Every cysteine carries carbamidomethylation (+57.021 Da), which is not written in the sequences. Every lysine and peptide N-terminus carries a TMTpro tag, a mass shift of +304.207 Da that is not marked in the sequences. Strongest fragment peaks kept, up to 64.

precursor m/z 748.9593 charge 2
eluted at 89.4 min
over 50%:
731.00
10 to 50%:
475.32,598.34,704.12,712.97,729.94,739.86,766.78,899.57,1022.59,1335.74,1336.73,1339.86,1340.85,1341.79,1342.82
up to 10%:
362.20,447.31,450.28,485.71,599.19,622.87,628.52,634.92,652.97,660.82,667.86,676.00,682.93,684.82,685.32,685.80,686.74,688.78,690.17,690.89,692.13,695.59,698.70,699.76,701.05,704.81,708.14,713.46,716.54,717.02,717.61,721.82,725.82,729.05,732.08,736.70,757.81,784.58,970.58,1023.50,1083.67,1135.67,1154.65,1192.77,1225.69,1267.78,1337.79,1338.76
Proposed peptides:
1) GLPLVDAIAAPR, 99%
Chemical formula: C62[13C]7H118N16[15N]2O18
Precursor error: -0.4 ppm
Explained intensity: 37%
Measured neutral mass: 1495.904 Da
Peak annotations:
598.34 y6
1022.59 y10
899.57 b6
475.32 b2
739.86 parent-H2O²⁺
362.20 b1
1023.50 y10 isotope
1225.69 b10
447.31 a2
1083.67 b8
685.32 b4
784.58 b5
713.46 y7
1154.65 b9
599.19 y6 isotope
1135.67 y11
970.58 b7

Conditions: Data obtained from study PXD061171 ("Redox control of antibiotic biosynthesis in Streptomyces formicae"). Taxonomy: Streptomyces formicae. Sample conditions: material: whole-cell biomass; medium: SFM agar; time: 5 days growth. The digest was prepared with trypsin. Peptides were fragmented with CID and the spectra were recorded on Orbitrap Eclipse. Fragment tolerance: 0.5 m/z.